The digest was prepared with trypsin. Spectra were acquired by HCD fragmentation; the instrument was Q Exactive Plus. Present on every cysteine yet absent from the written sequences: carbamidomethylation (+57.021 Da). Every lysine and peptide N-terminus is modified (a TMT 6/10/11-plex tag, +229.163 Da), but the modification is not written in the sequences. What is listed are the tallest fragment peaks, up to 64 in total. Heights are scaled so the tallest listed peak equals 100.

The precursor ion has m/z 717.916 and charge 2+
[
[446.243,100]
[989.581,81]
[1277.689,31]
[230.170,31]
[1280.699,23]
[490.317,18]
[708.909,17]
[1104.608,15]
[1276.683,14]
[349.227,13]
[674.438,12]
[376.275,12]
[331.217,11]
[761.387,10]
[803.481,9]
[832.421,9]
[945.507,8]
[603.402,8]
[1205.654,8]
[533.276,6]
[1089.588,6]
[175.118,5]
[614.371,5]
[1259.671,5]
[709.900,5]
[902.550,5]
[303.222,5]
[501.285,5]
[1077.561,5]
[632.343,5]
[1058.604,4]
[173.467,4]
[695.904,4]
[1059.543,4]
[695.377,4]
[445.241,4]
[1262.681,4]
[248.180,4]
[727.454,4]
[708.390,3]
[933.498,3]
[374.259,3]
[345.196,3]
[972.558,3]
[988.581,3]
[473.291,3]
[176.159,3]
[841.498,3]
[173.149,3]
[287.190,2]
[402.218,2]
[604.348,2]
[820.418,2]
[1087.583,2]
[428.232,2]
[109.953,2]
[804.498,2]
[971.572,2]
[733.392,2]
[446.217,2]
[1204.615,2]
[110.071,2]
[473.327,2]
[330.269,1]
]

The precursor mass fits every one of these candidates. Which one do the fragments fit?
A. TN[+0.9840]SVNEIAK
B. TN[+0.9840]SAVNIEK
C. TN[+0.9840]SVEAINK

The answer is C, TN[+0.9840]SVEAINK. b and y ions with a match: 10 for A, 8 for B and 16 for C.

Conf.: almost certain, 99%
Fragment assignments:
- b2, 446.243
- y7, 989.581
- cleaved tag, 230.170
- y2, 490.317
- parent-H2O(2+), 708.909
- y8, 1104.608
- y4, 674.438
- y1, 376.275
- b1, 331.217
- b5, 761.387
- y5, 803.481
- b6, 832.421
- b7, 945.507
- y3, 603.402
- b3, 533.276
- y6, 902.550
- a1, 303.222
- b4, 632.343
- b8, 1059.543
- y7-NH3, 972.558
- y2-NH3, 473.291
- a4, 604.348
- y8-NH3, 1087.583
- b2-H2O, 428.232
- y7-H2O, 971.572
- a5, 733.392